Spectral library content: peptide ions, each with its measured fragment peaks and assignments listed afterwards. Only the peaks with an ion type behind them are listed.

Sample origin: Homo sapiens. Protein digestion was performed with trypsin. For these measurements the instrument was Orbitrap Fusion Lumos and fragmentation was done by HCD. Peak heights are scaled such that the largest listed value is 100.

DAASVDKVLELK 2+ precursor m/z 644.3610
BEGIN PEAKS
    129.102	36 "y1-H2O"
    130.086	21 "y1-NH3"
    147.113	68 "y1"
    159.076	49 "a2"
    187.071	70 "b2"
    242.185	12 "y2-H2O"
    258.108	33 "b3"
    260.197	100 "y2"
    327.131	30 "b4-H2O"
    345.140	33 "b4"
    389.241	22 "y3"
    426.198	24 "b5-H2O"
    502.323	11 "y4"
    515.810	57 "y9(2+)"
    551.330	83 "y10(2+)"
    586.848	41 "y11(2+)"
    601.393	16 "y5"
    635.353	15 "precursor-H2O(2+)"
    729.485	22 "y6"
    786.398	26 "b8"
    844.513	81 "y7"
    899.482	19 "b9"
    943.582	43 "y8"
    1028.524	54 "b10"
    1030.614	72 "y9"
    1101.650	42 "y10"
    1141.610	20 "b11"
END PEAKS
Estimated confidence: secure

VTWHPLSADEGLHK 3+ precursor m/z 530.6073
BEGIN PEAKS
    143.118	5 "GL-CO internal"
    147.113	11 "y1"
    159.092	25 "immonium W"
    171.113	6 "GL internal"
    173.128	28 "a2"
    201.124	18 "b2"
    235.119	6 "HP internal"
    266.162	7 "y2-H2O"
    284.172	12 "y2"
    296.151	5 "WH-CO internal"
    324.146	42 "WH internal"
    425.194	39 "TWH internal"
    454.278	12 "y4"
    524.262	6 "b4"
    533.781	13 "y10(2+)"
    583.321	13 "y5"
    593.305	14 "y11-H2O(2+)"
    602.310	22 "y11(2+)"
    695.351	7 "y12(2+)"
    698.348	12 "y6"
    745.876	19 "y13(2+)"
    746.376	21 "y13(2+) 13C"
    769.383	6 "y7"
    856.420	16 "y8"
    969.501	9 "y9"
    1048.542	13 "y10-H2O"
    1066.553	100 "y10"
END PEAKS
Estimated confidence: secure